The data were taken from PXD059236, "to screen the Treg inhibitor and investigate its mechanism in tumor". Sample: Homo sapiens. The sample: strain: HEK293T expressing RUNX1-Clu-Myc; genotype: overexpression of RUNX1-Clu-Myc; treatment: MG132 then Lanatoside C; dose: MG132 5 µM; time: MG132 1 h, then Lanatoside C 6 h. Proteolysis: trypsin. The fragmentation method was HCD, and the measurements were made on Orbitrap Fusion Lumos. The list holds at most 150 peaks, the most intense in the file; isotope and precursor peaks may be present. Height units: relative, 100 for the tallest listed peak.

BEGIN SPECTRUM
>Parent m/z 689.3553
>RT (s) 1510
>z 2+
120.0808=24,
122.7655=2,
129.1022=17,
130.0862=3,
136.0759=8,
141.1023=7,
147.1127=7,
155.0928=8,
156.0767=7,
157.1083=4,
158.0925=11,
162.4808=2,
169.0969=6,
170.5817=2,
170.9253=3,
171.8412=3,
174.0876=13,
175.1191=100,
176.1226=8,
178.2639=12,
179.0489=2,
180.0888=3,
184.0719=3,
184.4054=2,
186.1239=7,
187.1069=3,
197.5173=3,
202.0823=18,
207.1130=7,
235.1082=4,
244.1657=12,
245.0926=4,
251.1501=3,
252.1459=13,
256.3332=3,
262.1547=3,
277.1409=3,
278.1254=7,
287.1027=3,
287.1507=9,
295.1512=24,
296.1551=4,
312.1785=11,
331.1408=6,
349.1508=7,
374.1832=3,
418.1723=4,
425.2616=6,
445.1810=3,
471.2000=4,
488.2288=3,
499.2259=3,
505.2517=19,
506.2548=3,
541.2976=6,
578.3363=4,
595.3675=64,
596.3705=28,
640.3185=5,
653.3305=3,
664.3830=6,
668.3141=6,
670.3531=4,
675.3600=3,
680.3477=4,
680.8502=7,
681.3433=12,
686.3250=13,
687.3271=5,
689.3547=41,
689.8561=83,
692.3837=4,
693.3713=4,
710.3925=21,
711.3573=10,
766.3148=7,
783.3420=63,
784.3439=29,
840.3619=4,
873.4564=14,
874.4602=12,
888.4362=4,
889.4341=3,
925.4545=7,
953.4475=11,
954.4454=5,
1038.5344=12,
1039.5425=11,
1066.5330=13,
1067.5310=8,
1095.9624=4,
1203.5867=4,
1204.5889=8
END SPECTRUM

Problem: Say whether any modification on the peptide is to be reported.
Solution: Yes, list deamidation on N6.

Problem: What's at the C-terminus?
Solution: It is arginine (R).

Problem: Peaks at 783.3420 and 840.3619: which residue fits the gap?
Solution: Peak-to-peak difference 57.0199; matches glycine (G), residue mass 57.0215.

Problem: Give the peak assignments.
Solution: 175.12 = y1 +R, 312.18 = y2 +H, 425.26 = y3 +I, 595.37 = y5 +GL, 710.39 = y6 +N[+0.9840], 873.46 = y7 +Y, 202.08 = b2 +NS, 349.15 = b3 +F, 505.25 = b4 +R, 668.31 = b5 +Y, 783.34 = b6 +N[+0.9840], 840.36 = b7 +G, 953.45 = b8 +L, 1066.53 = b9 +I, 1203.59 = b10 +H, 157.11 = y1-H2O, 158.09 = y1-NH3, 295.15 = y2-NH3, 578.34 = y5-NH3, 693.37 = y6-NH3, 184.07 = b2-H2O, 331.14 = b3-H2O, 488.23 = b4-NH3, 766.31 = b6-NH3, 174.09 = a2, 640.32 = a5, 925.45 = a8, 1038.53 = a9, 680.35 = parent-H2O^2, 689.35 = parent^2, 207.11 = internal-SF-CO, 235.11 = internal-SF, 251.15 = internal-IH, 120.08 = imm(F), 136.08 = imm(Y), 176.12 = y1 isotope, 296.16 = y2-NH3 isotope, 506.25 = b4 isotope, 596.37 = y5 isotope, 784.34 = b6 isotope, 874.46 = y7 isotope, 954.45 = b8 isotope, 1039.54 = a9 isotope, 1067.53 = b9 isotope

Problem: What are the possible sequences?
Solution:
1) NSFRYN[+0.9840]GLIHR, 0.99